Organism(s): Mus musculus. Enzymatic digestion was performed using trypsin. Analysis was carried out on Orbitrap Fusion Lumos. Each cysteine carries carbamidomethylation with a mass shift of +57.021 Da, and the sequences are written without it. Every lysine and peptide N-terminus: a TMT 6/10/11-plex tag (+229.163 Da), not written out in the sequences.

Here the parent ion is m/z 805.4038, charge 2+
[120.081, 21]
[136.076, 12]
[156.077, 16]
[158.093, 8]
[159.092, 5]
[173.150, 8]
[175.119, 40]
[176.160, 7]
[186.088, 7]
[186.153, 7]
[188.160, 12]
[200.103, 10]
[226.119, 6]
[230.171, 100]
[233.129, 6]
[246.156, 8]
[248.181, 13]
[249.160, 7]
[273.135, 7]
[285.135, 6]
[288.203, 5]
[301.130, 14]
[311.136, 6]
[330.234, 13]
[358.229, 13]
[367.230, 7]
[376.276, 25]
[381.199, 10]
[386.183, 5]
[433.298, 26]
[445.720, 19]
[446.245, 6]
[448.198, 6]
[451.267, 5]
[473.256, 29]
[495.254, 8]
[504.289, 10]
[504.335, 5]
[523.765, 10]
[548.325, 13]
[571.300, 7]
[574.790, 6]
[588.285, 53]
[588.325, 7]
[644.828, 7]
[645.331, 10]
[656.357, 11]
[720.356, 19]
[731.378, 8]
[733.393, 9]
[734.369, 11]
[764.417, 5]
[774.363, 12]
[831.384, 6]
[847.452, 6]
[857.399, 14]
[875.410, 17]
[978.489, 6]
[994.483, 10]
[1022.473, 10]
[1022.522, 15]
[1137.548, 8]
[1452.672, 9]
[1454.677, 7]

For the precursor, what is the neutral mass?
1608.793 Da, calculated as (m/z − 1.00728) × 2.

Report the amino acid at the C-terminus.
R, arginine.

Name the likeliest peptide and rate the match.
QDDWTFHYLR (99%)

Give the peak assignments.
175.119: y1 +R | 288.203: y2 +L | 451.267: y3 +Y | 588.325: y4 +H | 1022.522: y7 +WTF | 1137.548: y8 +D | 358.229: b1 +Q | 473.256: b2 +D | 588.285: b3 +D | 774.363: b4 +W | 875.410: b5 +T | 1022.473: b6 +F | 158.093: y1-NH3 | 571.300: y4-NH3 | 857.399: b5-H2O | 330.234: a1 | 994.483: a6 | 386.183: internal TFH | 448.198: internal FHY | 120.081: immonium F | 136.076: immonium Y | 159.092: immonium W | 230.171: intact tag